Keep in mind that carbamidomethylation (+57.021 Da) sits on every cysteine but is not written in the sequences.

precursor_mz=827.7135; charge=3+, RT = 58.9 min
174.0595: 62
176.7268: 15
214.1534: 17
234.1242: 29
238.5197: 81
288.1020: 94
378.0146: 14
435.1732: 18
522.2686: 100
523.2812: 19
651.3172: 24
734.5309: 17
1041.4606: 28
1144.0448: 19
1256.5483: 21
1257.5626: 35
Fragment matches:
522.27: y4
651.32: y5 +E
1041.46: y8 +ENF
1256.55: y10 +SQ
174.06: b1 +(+42.01)-M
288.10: b2 +N
435.17: b3 +F
Rank 1: (+42.01)-MNFSGKYQVQSQENFEPFMK 0.90
Modified residues: acetylation on the N-terminus
Formula: C111H161N27O34S2
Monoisotopic mass: 2480.1141 Da
Matched intensity: 59%
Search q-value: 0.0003
Source protein: Fatty acid-binding protein, liver (Fabp1, P02692)
Order not shown by the fragments: S4-Q10, S11-Q12, E13-F15, P17-K20

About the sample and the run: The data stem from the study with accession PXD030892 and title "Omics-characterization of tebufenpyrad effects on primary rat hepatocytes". The biological source of the sample is Rattus norvegicus. Conditions of this sample: treatment: vehicle (DMSO); dose: 0 µM (1% DMSO); time: 24 h. Enzyme used for proteolysis: trypsin. The instrument used was Q Exactive.